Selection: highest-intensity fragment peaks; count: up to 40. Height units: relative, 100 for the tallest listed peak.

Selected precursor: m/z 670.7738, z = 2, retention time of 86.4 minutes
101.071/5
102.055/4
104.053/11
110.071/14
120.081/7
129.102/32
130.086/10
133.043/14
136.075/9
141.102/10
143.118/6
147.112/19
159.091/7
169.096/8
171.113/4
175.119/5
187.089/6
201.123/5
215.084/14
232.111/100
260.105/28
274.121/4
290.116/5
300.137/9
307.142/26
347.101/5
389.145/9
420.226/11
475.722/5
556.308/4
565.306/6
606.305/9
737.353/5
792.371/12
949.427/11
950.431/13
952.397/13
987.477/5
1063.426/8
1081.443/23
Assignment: C[+57.0215]VEC[+57.0215]GEWLC[+57.0215]K
Match probability: 99%
Modifications: carbamidomethylation on C1, carbamidomethylation on C4 and carbamidomethylation on C9; Monoisotopic mass: 1339.5359 Da; Explained intensity: 68%; Taxon: Homo sapiens; Neutral mass: 1339.533 Da; Stretches of unproven order: C1-V2, G5-E6
Peaks accounted for:
mz,ion
147.112,y1
307.142,y2
420.226,y3
606.305,y4
792.371,y6
952.397,y7
1081.443,y8
260.105,b2
389.145,b3
129.102,y1-H2O
130.086,y1-NH3
290.116,y2-NH3
1063.426,y8-H2O
133.043,a1
232.111,a2
274.121,int. LC[+57.0215]
347.101,int. EC[+57.0215]G
102.055,Imm-E
159.091,Imm-W

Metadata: This sample is of Homo sapiens origin. Sample details: strain: K562; treatment: none (nuclear proteome); extract: nuclear extract, FASP digest; method: label-free, SAX fractionation; fraction: SAX pH 8. Fragmentation by HCD.